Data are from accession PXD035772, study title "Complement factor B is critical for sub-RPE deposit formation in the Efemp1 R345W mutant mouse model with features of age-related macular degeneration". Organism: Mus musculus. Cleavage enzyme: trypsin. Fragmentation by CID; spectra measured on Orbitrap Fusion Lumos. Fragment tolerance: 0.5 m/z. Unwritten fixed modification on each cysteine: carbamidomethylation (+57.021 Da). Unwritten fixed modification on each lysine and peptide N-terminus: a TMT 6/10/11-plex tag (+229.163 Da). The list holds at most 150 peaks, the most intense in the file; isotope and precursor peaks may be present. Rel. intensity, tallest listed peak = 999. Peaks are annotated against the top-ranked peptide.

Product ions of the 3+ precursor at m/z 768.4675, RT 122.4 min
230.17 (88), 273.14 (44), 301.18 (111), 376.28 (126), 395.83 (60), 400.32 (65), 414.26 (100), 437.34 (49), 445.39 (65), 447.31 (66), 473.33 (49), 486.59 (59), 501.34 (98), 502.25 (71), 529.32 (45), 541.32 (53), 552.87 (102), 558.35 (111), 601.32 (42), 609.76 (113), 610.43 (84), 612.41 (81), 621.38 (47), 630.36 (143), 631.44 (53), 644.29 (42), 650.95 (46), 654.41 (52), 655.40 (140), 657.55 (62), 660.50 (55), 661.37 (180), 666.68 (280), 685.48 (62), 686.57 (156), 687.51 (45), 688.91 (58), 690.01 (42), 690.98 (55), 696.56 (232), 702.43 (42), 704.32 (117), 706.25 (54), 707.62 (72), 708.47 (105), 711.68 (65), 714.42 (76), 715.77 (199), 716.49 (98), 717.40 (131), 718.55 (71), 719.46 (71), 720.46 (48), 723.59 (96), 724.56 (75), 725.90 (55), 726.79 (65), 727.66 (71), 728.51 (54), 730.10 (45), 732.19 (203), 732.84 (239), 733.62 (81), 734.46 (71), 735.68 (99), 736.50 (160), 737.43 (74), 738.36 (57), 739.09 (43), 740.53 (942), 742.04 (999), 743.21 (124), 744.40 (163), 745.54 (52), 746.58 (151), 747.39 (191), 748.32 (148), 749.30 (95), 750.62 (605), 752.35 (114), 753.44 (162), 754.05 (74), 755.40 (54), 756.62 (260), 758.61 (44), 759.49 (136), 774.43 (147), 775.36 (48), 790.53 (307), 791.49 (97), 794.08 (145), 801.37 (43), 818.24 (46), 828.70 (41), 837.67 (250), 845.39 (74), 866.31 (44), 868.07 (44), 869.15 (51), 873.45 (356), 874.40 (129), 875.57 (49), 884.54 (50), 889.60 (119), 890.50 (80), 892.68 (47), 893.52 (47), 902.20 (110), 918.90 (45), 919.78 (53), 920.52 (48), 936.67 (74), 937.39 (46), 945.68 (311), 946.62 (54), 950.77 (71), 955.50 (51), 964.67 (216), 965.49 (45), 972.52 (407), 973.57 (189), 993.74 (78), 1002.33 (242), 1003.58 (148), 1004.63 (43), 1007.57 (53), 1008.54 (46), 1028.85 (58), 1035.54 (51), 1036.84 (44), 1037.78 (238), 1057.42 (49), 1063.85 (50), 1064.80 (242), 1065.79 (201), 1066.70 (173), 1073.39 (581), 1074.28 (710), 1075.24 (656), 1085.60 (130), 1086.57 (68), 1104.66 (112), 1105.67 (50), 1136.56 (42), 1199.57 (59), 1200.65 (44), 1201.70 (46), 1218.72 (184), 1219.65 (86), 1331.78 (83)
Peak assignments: 273.14 [a1] | 301.18 [b1] | 376.28 [y1] | 414.26 [b2] | 473.33 [a3] | 501.34 [b3] | 552.87 [y6++ or y12-H2O+++] | 612.41 [b4-H2O] | 630.36 [b4] | 631.44 [b4 iso1] | 666.68 [y8++] | 717.40 [b5] | 718.55 [b5 iso1] | 774.43 [b6] | 775.36 [b6 iso1] | 790.53 [y3] | 791.49 [y3 iso1] | 794.08 [y11++] | 837.67 [y12++] | 873.45 [b7] | 874.40 [b7 iso1] | 889.60 [y4] | 890.50 [y4 iso1] | 902.20 [y13++] | 945.68 [y14++] | 964.67 [b15++] | 972.52 [b8] | 973.57 [b8 iso1] | 1002.33 [y15++] | 1003.58 [y5] | 1004.63 [y5 iso1] | 1085.60 [b9] | 1104.66 [y6] | 1105.67 [y6 iso1] | 1199.57 [b10] | 1218.72 [y7] | 1219.65 [y7 iso1] | 1331.78 [y8]
Possible identities:
* AISESGVVINTNVGKK [almost certain]
Modified residues: only the fixed ones
Precursor mass error: -1.0 ppm
Matched intensity: 29%
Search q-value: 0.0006
From protein: Carboxylesterase 1C (Ces1c, P23953)
Location: 243-258
Protein's organism: Mus musculus